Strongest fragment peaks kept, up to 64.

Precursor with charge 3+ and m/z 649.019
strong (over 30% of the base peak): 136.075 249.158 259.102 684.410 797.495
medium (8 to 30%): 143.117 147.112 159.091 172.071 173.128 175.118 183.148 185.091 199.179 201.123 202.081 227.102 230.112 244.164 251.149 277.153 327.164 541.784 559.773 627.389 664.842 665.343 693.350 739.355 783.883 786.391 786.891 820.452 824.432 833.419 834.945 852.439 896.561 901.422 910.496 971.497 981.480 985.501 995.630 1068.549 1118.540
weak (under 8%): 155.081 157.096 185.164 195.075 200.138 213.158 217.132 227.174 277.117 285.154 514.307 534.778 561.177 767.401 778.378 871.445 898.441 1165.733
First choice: YLDGEDSGIVVIGINRPK
Conf.: high
Mods: none
Intensity explained: 39%
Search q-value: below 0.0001
Organism: Sparus aurata
Neutral mass: 1944.035 Da
Annotation: 136.075 = immonium Y; 147.112 = y1; 244.164 = y2; 249.158 = a2; 277.153 = b2; 285.154 = int GIN; 514.307 = y4; 627.389 = y5; 684.410 = y6; 797.495 = y7; 834.945 = y16²⁺; 896.561 = y8; 995.630 = y9; 1165.733 = y11
Probably mixed in: SNGIWGPIHELGHNQQR [z=3] - 175.118 = y1; 202.081 = b2; 259.102 = b3; 739.355 = y6; 852.439 = y7; 981.480 = y8; 1118.540 = y9

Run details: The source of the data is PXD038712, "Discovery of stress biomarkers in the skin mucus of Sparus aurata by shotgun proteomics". Biological source: Sparus aurata. Sample conditions: material: skin mucus; treatment: hypoxia. Cleavage enzyme: trypsin. Data were collected on Q Exactive.